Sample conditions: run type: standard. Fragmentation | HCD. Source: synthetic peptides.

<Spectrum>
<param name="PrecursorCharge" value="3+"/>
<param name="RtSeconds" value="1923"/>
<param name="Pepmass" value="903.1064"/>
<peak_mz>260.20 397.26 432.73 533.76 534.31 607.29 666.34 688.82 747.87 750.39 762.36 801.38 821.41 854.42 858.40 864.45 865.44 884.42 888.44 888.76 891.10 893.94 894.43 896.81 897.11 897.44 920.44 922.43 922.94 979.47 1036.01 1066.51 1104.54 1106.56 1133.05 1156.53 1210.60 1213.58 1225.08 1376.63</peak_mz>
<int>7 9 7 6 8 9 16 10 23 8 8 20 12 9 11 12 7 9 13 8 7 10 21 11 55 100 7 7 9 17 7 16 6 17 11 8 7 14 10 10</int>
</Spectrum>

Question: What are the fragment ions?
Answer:
260.20  y2 +IK
397.26  y3 +H
534.31  y4 +H
864.45  y7 +AC(+57.02)V
432.73  y7++
979.47  y8 +D
1066.51  y9 +S
533.76  y9++
1213.58  y10 +F
607.29  y10++
1376.63  y11 +Y
688.82  y11++
801.38  y13++ +PQ
858.40  y14++ +N
922.94  y15++ +E
1036.01  y17++ +II
1104.54  y18++ +H
1133.05  y19++ +G
750.39  b8
1106.56  b11 +IEN
666.34  b13++ +PQ
747.87  b14++ +Y
821.41  b15++ +F
922.43  b17++ +SD
897.11  precursor-H2O+++
897.44  precursor-NH3+++

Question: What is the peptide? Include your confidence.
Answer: GSGLQGHIIENPQYFSDAC(+57.02)VHHIK, probability 0.99